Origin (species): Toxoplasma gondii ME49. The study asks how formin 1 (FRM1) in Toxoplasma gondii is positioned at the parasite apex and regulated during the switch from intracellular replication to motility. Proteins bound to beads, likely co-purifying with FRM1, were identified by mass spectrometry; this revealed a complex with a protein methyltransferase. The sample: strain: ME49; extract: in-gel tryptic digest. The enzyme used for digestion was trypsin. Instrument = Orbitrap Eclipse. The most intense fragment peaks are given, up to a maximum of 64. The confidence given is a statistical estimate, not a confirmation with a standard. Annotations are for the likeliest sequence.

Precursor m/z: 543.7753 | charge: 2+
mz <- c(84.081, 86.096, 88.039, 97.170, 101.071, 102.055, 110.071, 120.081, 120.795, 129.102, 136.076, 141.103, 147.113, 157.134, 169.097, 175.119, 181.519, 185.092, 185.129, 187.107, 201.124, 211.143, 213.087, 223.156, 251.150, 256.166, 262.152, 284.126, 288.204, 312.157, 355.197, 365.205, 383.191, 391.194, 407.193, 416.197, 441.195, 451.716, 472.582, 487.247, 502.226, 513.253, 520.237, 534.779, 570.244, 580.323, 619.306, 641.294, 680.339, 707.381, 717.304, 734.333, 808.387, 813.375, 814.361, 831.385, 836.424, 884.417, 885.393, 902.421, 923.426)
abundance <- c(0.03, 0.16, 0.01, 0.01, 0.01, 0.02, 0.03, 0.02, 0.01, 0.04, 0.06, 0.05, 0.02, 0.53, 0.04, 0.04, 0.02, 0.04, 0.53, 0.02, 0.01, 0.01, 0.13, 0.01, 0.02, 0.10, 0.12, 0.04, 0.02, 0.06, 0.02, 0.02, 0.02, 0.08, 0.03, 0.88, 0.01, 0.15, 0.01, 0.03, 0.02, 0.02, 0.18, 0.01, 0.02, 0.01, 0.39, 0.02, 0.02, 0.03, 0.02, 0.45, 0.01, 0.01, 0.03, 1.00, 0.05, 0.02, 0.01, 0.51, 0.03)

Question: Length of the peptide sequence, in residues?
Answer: 10 amino acid residues.

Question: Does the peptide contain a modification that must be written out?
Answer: No, nothing to report.

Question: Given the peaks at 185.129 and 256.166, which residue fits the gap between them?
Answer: The interval measures 71.037 and matches alanine (A), residue mass 71.037.

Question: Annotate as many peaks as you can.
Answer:
* 86.096 = imm L/I
* 88.039 = imm D
* 102.055 = imm E
* 141.103 = int. AP-28
* 157.134 = a2
* 169.097 = int. AP
* 175.119 = y1
* 185.092 = int. PD-28
* 185.129 = b2
* 213.087 = int. PD
* 256.166 = b3
* 262.152 = y2
* 284.126 = int. APD
* 312.157 = int. PDV
* 383.191 = int. APDV
* 391.194 = y3
* 407.193 = y7-18(2+)
* 416.197 = y7(2+)
* 451.716 = y8(2+)
* 502.226 = y4-18
* 520.237 = y4
* 570.244 = int. PDVEE
* 619.306 = y5
* 717.304 = y6-17
* 734.333 = y6
* 813.375 = y7-18
* 814.361 = y7-17
* 831.385 = y7
* 884.417 = y8-18
* 885.393 = y8-17
* 902.421 = y8

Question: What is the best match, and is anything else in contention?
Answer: AIAPDVEESR
Estimated probability: 99%

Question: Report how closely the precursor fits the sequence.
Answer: The theoretical value, m/z 543.7749, yields a relative error of +0.7 ppm.

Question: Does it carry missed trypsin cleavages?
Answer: No site was missed.